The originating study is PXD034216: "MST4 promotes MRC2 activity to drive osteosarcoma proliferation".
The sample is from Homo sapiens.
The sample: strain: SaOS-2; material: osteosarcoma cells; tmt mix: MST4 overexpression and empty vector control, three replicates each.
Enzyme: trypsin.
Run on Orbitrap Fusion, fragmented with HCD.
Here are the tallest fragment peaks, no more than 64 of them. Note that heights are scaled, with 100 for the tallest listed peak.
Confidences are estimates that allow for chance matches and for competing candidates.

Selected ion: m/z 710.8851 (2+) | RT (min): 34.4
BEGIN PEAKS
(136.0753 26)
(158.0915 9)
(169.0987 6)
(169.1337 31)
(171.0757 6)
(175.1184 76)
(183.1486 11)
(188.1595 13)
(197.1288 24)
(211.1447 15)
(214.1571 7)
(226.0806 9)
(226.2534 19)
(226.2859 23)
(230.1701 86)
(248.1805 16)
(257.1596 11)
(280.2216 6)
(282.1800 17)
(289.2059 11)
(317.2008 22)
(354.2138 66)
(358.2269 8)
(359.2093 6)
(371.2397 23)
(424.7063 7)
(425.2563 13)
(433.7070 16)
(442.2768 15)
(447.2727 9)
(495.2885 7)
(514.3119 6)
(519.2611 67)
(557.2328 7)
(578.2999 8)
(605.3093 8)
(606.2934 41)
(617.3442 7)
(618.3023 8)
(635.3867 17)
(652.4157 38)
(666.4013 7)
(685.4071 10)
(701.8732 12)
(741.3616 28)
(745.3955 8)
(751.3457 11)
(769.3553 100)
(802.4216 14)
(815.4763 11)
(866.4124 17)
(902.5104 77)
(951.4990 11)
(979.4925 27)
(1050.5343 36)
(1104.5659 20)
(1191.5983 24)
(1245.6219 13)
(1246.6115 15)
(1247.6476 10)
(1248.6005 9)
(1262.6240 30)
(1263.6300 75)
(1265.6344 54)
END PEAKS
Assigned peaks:
Imm-Y 136.08
y1-NH3+ 158.09
int(AP) 169.10
int(PV-CO) 169.13
y1+ 175.12
int(PL-CO) 183.15
int(PV) 197.13
int(PL) 211.14
intact tag 230.17
y2-NH3+ 257.16
int(PLA) 282.18
a1+ 289.21
b1+ 317.20
y3-NH3+ 354.21
y3+ 371.24
y4+ 442.28
b3+ 519.26
a4+ 578.30
b4+ 606.29
y6-NH3+ 635.39
y6+ 652.42
parent-H2O++ 701.87
a5+ 741.36
b5-H2O+ 751.35
b5+ 769.36
y7+ 815.48
b6+ 866.41
y8+ 902.51
a7+ 951.50
b7+ 979.49
b8+ 1050.53
y10+ 1104.57
Match: (tmt)-SSDSYPLAPVR
Probability correct: 0.99
Modifications: a TMT 6/10/11-plex tag on the N-terminus; Calculated monoisotopic mass: 1419.7561 Da; Precursor error: -0.3 ppm; Share of listed intensity explained: 67%; From protein: Rho GTPase-activating protein 29 (ARHGAP29, Q52LW3); Residues: 1143-1153; Species: Homo sapiens; Order taken from the database: S2-D3, P9-V10